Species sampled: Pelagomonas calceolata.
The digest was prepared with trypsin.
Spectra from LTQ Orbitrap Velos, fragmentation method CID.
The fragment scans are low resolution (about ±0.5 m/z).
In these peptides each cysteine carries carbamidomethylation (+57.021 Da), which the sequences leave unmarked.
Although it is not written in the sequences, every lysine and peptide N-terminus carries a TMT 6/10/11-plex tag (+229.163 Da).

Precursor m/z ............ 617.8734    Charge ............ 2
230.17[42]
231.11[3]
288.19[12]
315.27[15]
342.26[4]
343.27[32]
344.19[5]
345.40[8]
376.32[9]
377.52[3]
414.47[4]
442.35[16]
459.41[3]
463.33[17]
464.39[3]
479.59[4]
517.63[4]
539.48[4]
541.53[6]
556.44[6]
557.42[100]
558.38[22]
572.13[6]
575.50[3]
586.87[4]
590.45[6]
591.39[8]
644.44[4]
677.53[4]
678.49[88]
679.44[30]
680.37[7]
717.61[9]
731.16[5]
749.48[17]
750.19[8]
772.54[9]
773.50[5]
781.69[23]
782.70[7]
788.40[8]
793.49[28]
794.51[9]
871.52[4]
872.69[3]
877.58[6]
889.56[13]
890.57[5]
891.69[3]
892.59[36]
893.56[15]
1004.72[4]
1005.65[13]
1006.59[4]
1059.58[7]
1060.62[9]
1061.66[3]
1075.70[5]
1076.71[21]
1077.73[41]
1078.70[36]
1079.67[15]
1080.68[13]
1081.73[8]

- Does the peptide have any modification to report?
  No, there is none to report.

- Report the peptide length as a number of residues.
  Peptide length = 7 residues.

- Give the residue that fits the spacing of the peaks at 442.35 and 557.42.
  The gap is 115.07, which matches aspartate (D), residue mass 115.03.

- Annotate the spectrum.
  a1 315.27, b1 343.27, y1 376.32, y1 13C 377.52, a2 414.47, b2 442.35, y2 463.33, y2 13C 464.39, b3-H2O 539.48, b3 557.42, b3 13C 558.38, y3 591.39, b4 644.44, y4 678.49, y4 13C 679.44, b5 772.54, b5 13C 773.50, y5 793.49, y5 13C 794.51, y6 892.59, y6 13C 893.56

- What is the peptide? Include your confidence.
  IVDSQSK [very high]